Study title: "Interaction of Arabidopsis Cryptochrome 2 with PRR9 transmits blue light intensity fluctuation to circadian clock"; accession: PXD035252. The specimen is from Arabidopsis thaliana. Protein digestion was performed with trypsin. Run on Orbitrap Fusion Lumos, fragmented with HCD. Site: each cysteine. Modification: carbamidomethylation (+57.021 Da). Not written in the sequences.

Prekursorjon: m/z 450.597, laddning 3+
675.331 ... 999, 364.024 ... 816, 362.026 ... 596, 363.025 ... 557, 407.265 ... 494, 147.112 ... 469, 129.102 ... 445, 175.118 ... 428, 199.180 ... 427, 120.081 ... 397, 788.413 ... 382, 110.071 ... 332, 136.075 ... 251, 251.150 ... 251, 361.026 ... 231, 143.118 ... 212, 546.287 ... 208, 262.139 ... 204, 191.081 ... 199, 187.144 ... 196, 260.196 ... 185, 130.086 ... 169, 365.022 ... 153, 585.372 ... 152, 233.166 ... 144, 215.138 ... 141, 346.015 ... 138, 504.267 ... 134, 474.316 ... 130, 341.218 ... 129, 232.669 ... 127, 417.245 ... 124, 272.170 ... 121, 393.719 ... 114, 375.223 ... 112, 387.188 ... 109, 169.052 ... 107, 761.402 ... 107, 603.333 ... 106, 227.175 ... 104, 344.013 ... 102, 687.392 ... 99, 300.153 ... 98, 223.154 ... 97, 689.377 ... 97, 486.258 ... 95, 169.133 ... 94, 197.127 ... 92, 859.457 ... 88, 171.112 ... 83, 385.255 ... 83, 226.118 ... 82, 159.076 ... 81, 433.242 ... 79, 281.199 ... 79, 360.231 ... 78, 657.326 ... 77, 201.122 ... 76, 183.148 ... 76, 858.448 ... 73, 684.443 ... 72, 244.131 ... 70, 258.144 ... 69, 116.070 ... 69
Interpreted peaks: 147.112 y1; 262.139 y2; 375.223 y3; 504.267 y4; 603.333 y5; 761.402 y7; 858.448 y8; 251.150 b2; 129.102 y1-H2O; 130.086 y1-NH3; 244.131 y2-H2O; 486.258 y4-H2O; 474.316 b4-H2O; 223.154 a2; 110.071 imm. H
What it could be:
* HLKLPSAVEIDK, high
Formula: C61H104N16O18; Backbone bonds with an ion: 8 of 11; Protein: Signal recognition particle 19 kDa protein (SRP19, Q943Z6); Protein positions: 51-62; Taxon: Arabidopsis thaliana; Precursor neutral mass: 1348.769 Da; Order taken from the database: H1-L2, K3-L4, S6-A7